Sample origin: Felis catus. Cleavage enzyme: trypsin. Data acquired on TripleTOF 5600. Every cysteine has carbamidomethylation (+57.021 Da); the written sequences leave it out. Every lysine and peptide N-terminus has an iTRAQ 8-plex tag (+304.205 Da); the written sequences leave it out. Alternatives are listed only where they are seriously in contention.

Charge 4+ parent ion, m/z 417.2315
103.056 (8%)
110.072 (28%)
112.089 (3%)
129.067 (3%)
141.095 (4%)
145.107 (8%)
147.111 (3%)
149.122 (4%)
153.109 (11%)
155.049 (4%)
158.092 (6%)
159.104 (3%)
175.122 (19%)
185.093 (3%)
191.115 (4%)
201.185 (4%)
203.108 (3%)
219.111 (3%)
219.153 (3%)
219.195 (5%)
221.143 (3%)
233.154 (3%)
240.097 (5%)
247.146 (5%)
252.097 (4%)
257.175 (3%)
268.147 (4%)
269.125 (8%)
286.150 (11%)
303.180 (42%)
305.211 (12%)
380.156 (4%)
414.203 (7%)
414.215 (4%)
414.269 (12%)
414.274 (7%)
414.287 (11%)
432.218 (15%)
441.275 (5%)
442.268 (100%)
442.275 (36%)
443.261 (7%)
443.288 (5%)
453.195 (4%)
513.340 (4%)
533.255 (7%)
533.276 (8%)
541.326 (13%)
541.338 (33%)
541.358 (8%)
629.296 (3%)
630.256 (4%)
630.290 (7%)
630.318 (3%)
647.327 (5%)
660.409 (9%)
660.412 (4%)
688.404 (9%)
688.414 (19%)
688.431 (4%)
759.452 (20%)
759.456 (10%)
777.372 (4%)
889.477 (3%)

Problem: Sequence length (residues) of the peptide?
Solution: Length: 11 residues.

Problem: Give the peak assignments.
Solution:
175.122: y1
303.180: y2
432.218: y3
533.276: y4
442.268: b1
541.338: b2
688.404: b3
759.452: b4
158.092: y1-NH3
286.150: y2-NH3
414.215: y3-H2O
629.296: y5-H2O
630.290: y5-NH3
414.274: a1
513.340: a2
660.412: a3
219.111: FA internal
247.146: VF internal
110.072: imm(H)
305.211: tag ion

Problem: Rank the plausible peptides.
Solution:
1. HVFAIFNTEQR (0.99)

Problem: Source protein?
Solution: dynamin GTPase (DNM2, A0ABI8AL26), residues 590 to 600.

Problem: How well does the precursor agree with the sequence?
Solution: By calculation the m/z is 417.2308, which means an error of +1.6 ppm.

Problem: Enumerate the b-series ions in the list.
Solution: b1, b2, b3 and b4.